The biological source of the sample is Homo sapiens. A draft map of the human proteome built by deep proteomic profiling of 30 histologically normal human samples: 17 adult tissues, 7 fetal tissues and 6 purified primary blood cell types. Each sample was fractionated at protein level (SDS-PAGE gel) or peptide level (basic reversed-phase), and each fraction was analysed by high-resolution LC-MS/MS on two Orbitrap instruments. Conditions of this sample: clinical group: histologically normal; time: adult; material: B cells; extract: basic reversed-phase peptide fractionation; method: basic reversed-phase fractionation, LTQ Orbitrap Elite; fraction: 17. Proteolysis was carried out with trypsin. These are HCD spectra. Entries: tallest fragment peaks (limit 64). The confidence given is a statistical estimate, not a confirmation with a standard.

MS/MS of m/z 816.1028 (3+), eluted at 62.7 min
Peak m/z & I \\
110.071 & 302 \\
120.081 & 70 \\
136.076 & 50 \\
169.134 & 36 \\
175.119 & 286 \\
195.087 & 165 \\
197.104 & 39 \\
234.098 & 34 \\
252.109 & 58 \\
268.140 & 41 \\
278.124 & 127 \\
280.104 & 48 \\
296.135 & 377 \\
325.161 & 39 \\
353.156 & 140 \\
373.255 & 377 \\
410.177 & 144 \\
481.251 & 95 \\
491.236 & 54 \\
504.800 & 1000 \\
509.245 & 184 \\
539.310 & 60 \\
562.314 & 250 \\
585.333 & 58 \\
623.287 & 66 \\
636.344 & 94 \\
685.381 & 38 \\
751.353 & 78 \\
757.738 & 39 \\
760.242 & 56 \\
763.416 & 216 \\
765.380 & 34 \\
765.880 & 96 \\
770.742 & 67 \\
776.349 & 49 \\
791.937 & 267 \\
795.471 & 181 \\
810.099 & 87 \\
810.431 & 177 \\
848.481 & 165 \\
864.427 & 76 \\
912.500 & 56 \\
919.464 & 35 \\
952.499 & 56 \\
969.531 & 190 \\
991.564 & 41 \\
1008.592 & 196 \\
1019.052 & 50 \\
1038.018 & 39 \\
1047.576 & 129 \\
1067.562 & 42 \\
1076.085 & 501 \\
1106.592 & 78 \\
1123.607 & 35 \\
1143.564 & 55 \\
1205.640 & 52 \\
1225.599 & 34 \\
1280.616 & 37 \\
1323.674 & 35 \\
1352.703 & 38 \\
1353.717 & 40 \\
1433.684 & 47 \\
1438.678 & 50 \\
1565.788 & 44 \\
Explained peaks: {"y_1": 175.12, "y_3": 373.26, "y_5": 585.33, "y_7": 795.47, "y_9": 1008.59, "y_9²⁺": 504.80, "y_10²⁺": 562.31, "y_12²⁺": 685.38, "y_15²⁺": 791.94, "y_16²⁺": 848.48, "y_17²⁺": 912.50, "y_18²⁺": 969.53, "y_20²⁺": 1047.58, "y_21²⁺": 1076.09, "y_22³⁺": 763.42, "b_3": 296.14, "b_4": 353.16, "b_5": 410.18, "b_6": 509.25, "b_7": 623.29, "b_8": 751.35, "b_9": 864.43, "b_14": 1323.67, "y_9-NH3": 991.56, "y_10-NH3": 1106.59, "y_21-NH3²⁺": 1067.56, "b_3-H2O": 278.12, "b_6-H2O": 491.24, "a_3": 268.14, "a_4": 325.16, "a_6": 481.25, "p-H2O³⁺": 810.10, "p-NH3³⁺": 810.43, "internal GH": 195.09, "internal GHG": 252.11, "immonium H": 110.07, "immonium F": 120.08}
Proposed sequence: TGHGGVNQLGGVFVN(+0.98)GRPLPDVVR, probability 0.99
PTMs: deamidation on N15
Chemical formula: C107H172N34O32
Explained intensity: 83%
Cleavages seen: 15 of 23